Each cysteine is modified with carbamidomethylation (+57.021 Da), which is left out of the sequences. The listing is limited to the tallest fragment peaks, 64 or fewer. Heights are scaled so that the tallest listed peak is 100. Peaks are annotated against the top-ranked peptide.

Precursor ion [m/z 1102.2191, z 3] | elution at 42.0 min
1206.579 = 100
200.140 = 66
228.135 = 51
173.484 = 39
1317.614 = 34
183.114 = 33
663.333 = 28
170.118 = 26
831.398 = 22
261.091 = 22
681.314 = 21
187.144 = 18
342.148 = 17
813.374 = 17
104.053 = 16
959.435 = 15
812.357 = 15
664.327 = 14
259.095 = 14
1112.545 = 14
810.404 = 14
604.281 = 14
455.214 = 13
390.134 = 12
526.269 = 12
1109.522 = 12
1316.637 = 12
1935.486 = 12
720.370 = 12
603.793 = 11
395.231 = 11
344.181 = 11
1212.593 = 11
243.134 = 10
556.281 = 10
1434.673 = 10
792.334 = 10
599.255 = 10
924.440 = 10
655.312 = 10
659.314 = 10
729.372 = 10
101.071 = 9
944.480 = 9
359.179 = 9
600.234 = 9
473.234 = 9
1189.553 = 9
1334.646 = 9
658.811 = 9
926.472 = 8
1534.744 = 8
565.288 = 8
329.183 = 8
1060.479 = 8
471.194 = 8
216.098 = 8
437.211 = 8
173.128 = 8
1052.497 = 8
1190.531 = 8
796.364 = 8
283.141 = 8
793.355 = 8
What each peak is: 101.071: a1, 104.053: imm. M, 200.140: a2, 216.098: int. TN, 228.135: b2, 243.134: int. IE, 259.095: int. EE, 261.091: int. ME, 283.141: int. QPG, 329.183: int. TNI, 342.148: b3-NH3, 344.181: int. EK(hib), 359.179: b3, 390.134: int. MEE, 395.231: y3, 471.194: b4-NH3, 526.269: y4, 556.281: b9-H2O^2, 565.288: b9^2, 599.255: b5-H2O, 600.234: b5-NH3, 603.793: y10^2, 658.811: y11-H2O^2, 659.314: y11-NH3^2, 663.333: y5, 664.327: b11-NH3^2, 681.314: int. PGQNFH, 720.370: b12-H2O^2, 729.372: b12^2, 793.355: y6-NH3, 810.404: y6, 813.374: b6-H2O, 831.398: b6, 924.440: y7, 926.472: b7-H2O, 944.480: b7, 1052.497: y8, 1109.522: y9, 1112.545: b9-NH3, 1189.553: y10-NH3, 1206.579: y10, 1212.593: b10-H2O, 1316.637: y11-H2O, 1317.614: y11-NH3, 1334.646: y11, 1534.744: y13
Assignment: QVMEEK(hib)LNATNIELATVQPGQNFHMFTK
Posterior probability: 90%
Other contenders: none close
Calculated monoisotopic mass: 3303.6268 Da; Precursor error: +2.6 ppm; Share of listed intensity explained: 74%; Backbone bonds with an ion: 16 of 27; Order taken from the database: Q1-V2, E4-K6, N8-A9, T10-I12, E13-A15, T16-V17, F26-K28

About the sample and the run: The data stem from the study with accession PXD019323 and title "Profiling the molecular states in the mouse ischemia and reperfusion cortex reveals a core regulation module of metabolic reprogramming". Biological source: Mus musculus. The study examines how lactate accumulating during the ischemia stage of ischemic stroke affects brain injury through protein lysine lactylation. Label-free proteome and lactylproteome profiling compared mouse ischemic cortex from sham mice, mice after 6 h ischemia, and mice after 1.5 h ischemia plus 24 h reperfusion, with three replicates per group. Enzyme: trypsin. The measurements used Q Exactive Plus as the mass spectrometer and HCD for fragmentation.